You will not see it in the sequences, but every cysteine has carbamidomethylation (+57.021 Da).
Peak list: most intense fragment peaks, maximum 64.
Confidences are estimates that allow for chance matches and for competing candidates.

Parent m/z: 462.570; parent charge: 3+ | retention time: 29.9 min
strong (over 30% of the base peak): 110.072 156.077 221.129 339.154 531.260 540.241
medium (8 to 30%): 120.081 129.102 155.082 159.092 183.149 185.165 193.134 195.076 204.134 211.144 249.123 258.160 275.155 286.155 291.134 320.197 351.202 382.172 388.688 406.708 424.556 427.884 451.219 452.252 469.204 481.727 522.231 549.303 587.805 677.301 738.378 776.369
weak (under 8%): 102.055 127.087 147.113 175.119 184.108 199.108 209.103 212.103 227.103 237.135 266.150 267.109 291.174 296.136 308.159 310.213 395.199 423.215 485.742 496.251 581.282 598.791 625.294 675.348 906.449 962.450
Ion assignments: 156.077: y1, 382.172: y3, 469.204: y4, 540.241: y5, 677.301: y6, 339.154: y6²⁺, 776.369: y7, 388.688: y7²⁺, 962.450: y8, 481.727: y8²⁺, 531.260: y9²⁺, 587.805: y10²⁺, 424.556: y11³⁺, 212.103: b2, 267.109: y2-H2O, 522.231: y5-H2O, 195.076: b2-NH3, 308.159: b3-NH3, 184.108: a2, 183.149: int(PL-CO), 199.108: int(PE-CO), 209.103: int(HA), 211.144: int(PL), 227.103: int(PE), 237.135: int(VH), 258.160: int(VW-CO), 286.155: int(VW), 296.136: int(HAS), 310.213: int(PLV), 423.215: int(WVH), 102.055: imm. E, 110.072: imm. H, 159.092: imm. W
Putative peptide: NPLVWVHASPEH
Chance of being right: 99%
Formula: C64H92N18O17
Calculated monoisotopic mass: 1384.6888 Da
Share of listed intensity explained: 64%
Species: Homo sapiens
Measured neutral mass: 1384.688 Da

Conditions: The sample is from Homo sapiens. Conditions of this sample: material: blood plasma. Fragmentation | HCD.